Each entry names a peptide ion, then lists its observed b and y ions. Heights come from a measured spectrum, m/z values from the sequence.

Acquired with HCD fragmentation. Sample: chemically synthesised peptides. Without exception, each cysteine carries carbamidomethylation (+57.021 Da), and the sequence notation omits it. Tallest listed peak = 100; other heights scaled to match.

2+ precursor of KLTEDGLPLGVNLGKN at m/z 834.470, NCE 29
133.061 4 y(1)
242.186 17 b(2)
261.156 20 y(2)
318.177 37 y(3)
343.234 7 b(3)
427.735 1 b(8)^2
431.261 17 y(4)
472.277 8 b(4)
484.277 1 b(9)^2
512.787 4 b(10)^2
545.304 35 y(5)
562.322 4 b(11)^2
587.304 27 b(5)
619.343 4 b(12)^2
675.885 7 b(13)^2
701.394 26 y(7)
704.396 3 b(14)^2
713.880 1 y(14)^2
757.409 83 b(7)
768.443 8 b(15)^2
770.422 2 y(15)^2
814.478 6 y(8)
854.462 5 b(8)
911.531 100 y(9)
967.546 19 b(9)
1024.567 15 b(10)
1081.636 23 y(11)
1123.636 24 b(11)
1196.663 9 y(12)
1237.679 14 b(12)
1325.706 5 y(13)
1350.763 10 b(13)
1407.784 5 b(14)
1426.754 8 y(14)

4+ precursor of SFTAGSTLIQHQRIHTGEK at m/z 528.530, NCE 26
147.113 7 y(1)
235.108 30 b(2)
276.155 4 y(2)
336.155 4 b(3)
434.225 5 y(4)
514.279 7 b(14)^3
549.969 7 y(14)^3
553.297 5 y(9)^2
568.976 47 y(15)^3
592.655 43 y(16)^3
617.326 12 y(10)^2
626.338 100 y(17)^3
673.868 20 y(11)^2
675.361 3 y(18)^3
730.410 11 y(12)^2
780.934 10 y(13)^2
824.450 7 y(14)^2
852.961 61 y(15)^2
888.479 6 y(16)^2

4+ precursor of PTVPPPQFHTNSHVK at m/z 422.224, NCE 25
147.113 6 y(1)
199.108 4 b(2)
246.181 5 y(2)
298.176 18 b(3)
395.229 50 b(4)
398.872 1 y(10)^3
411.714 4 y(7)^2
431.223 5 y(11)^3
463.574 19 y(12)^3
485.249 11 y(8)^2
492.282 8 b(5)
549.278 8 y(9)^2
584.315 6 y(5)
597.804 100 y(10)^2
646.331 17 y(11)^2
685.363 7 y(6)
694.857 8 y(12)^2
822.422 5 y(7)
969.490 8 y(8)

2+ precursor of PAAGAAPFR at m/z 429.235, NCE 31
169.097 55 b(2)
175.119 6 y(1)
240.134 15 b(3)
245.642 1 y(4)^2
297.156 6 b(4)
309.672 1 y(6)^2
322.187 1 y(2)
345.190 1 y(7)^2
368.193 4 b(5)
380.709 1 y(8)^2
419.240 11 y(3)
439.230 2 b(6)
490.277 12 y(4)
536.283 1 b(7)
561.314 9 y(5)
618.336 42 y(6)
683.351 1 b(8)
689.373 100 y(7)
760.410 68 y(8)

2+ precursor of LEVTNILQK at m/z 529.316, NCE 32
147.113 9 y(1)
243.134 100 b(2)
275.171 15 y(2)
342.202 4 b(3)
358.719 1 y(6)^2
388.255 23 y(3)
408.253 2 y(7)^2
443.250 2 b(4)
501.340 7 y(4)
557.293 3 b(5)
615.382 14 y(5)
670.377 3 b(6)
716.430 40 y(6)
783.461 1 b(7)
815.499 66 y(7)
911.520 1 b(8)
944.541 16 y(8)

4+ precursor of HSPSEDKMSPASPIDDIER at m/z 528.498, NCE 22
175.119 4 y(1)
225.098 6 b(2)
266.640 1 y(4)^2
304.162 5 y(2)
324.153 1 y(5)^2
417.246 7 y(3)
418.852 8 b(12)^3
429.222 98 y(7)^2
451.203 9 b(13)^3
472.738 12 y(8)^2
488.898 1 b(14)^3
500.214 11 b(9)^2
532.273 13 y(4)
538.226 1 b(5)
584.259 41 b(11)^2
627.775 100 b(12)^2
647.299 75 y(5)
676.301 1 b(13)^2
732.843 5 b(14)^2
760.384 16 y(6)
790.357 2 b(15)^2
847.870 5 b(16)^2
857.436 19 y(7)
944.468 2 y(8)

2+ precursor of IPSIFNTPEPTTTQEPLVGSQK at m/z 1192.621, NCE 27
211.144 9 b(2)
275.171 6 y(2)
362.203 8 y(3)
411.260 20 b(4)
419.225 65 y(4)
518.293 20 y(5)
558.329 17 b(5)
672.372 28 b(6)
693.367 9 y(13)^2
728.430 79 y(7)
773.419 58 b(7)
806.415 15 y(15)^2
856.939 7 y(16)^2
857.473 17 y(8)
985.531 7 y(9)
987.494 4 y(18)^2
999.515 32 b(9)
1086.579 11 y(10)
1136.079 20 y(21)^2
1187.627 8 y(11)
1385.727 46 y(13)
1399.710 3 b(13)
1514.770 4 y(14)
1611.822 100 y(15)
1656.812 11 b(15)
1712.870 13 y(16)
1826.913 12 y(17)
1973.981 7 y(18)

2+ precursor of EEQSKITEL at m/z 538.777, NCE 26
132.102 100 y(1)
259.092 32 b(2)
261.145 13 y(2)
362.192 16 y(3)
473.230 16 b(8)^2
603.371 23 y(5)
690.403 61 y(6)
715.362 20 b(6)
816.410 28 b(7)
818.462 44 y(7)
945.452 42 b(8)

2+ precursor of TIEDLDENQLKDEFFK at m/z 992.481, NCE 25
147.113 15 y(1)
215.139 27 b(2)
294.181 27 y(2)
344.182 9 b(3)
441.250 20 y(3)
459.209 28 b(4)
570.292 26 y(4)
572.293 8 b(5)
584.803 2 y(9)^2
649.325 7 y(10)^2
685.319 27 y(5)
687.320 20 b(6)
706.838 8 y(11)^2
707.838 2 b(12)^2
763.380 41 y(12)^2
772.360 9 b(13)^2
813.414 25 y(6)
816.362 7 b(7)
820.894 37 y(13)^2
845.894 3 b(14)^2
885.415 100 y(14)^2
919.428 3 b(15)^2
926.498 14 y(7)
930.405 3 b(8)
941.957 9 y(15)^2
1054.557 9 y(8)
1058.464 11 b(9)
1168.600 22 y(9)
1171.548 11 b(10)
1297.642 30 y(10)
1299.643 3 b(11)
1412.669 34 y(11)
1414.670 17 b(12)
1525.753 12 y(12)
1543.712 15 b(13)
1640.780 13 y(13)
1690.781 15 b(14)
1769.823 16 y(14)
1837.849 7 b(15)

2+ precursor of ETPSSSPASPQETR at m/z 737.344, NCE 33
175.119 3 y(1)
231.098 5 b(2)
276.167 9 y(2)
328.150 1 b(3)
405.209 2 y(3)
415.182 1 b(4)
443.225 13 y(8)^2
486.741 3 y(9)^2
502.214 1 b(5)
533.268 1 y(4)
573.773 1 y(11)^2
589.246 1 b(6)
622.299 63 y(12)^2
630.321 28 y(5)
672.823 2 y(13)^2
717.353 14 y(6)
788.390 8 y(7)
844.368 1 b(9)
885.442 100 y(8)
972.474 25 y(9)
1059.506 22 y(10)
1069.480 1 b(11)
1146.539 15 y(11)
1243.591 14 y(12)

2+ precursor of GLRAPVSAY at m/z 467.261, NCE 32
182.081 100 y(1)
253.118 17 y(2)
327.214 7 b(3)
340.150 4 y(3)
398.251 4 b(4)
594.372 24 b(6)
681.404 40 b(7)
752.441 34 b(8)

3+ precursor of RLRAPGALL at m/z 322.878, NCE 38
132.102 93 y(1)
213.650 42 b(3)^2
245.186 2 y(2)
249.169 16 b(4)^2
270.192 9 b(2)
297.695 12 b(5)^2
326.206 100 b(6)^2
361.725 21 b(7)^2
426.294 5 b(3)
651.405 40 b(6)
722.442 13 b(7)